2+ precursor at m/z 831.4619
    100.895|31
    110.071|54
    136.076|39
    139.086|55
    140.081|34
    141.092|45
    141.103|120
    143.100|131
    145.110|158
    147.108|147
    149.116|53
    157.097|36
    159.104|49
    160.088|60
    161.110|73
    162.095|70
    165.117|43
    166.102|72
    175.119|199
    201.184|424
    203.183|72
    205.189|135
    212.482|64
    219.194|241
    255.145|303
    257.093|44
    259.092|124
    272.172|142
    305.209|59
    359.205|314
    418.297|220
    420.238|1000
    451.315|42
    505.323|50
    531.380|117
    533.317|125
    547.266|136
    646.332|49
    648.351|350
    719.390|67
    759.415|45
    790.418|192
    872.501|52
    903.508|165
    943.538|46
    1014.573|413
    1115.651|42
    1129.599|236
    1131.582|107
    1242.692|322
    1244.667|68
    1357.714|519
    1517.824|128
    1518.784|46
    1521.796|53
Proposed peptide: [iTRAQ8plex]-DIDAAILVGSMPR
Chance of being right: 70%
Lower-ranked matches: [iTRAQ8plex]-DLDAAILVGSMPR [30%]
Neutral mass: 1660.909 Da
Annotation for the leading candidate: int(VG) (157.10), y1 (175.12), y2-NH3 (255.15), y2 (272.17), cleaved tag (305.21), b1 (420.24), a2 (505.32), b2 (533.32), y5 (547.27), y6 (646.33), b3 (648.35), b4 (719.39), y7 (759.42), b5 (790.42), y8 (872.50), b6 (903.51), y9 (943.54), y10 (1014.57), b8 (1115.65), y11 (1129.60), y12 (1242.69)

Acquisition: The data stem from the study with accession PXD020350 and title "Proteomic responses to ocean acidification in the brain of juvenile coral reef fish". This sample is of Acanthochromis polyacanthus origin. The sample: material: whole brain; time: juvenile, 5 weeks old; extract: protein, tryptic peptides, SCX fractionated; mixed channels: control and elevated CO2 (short-term, long-term, inter-generational) for sensitive and tolerant parental phenotypes. The proteins underwent trypsin digestion. MS used: Q Exactive HF.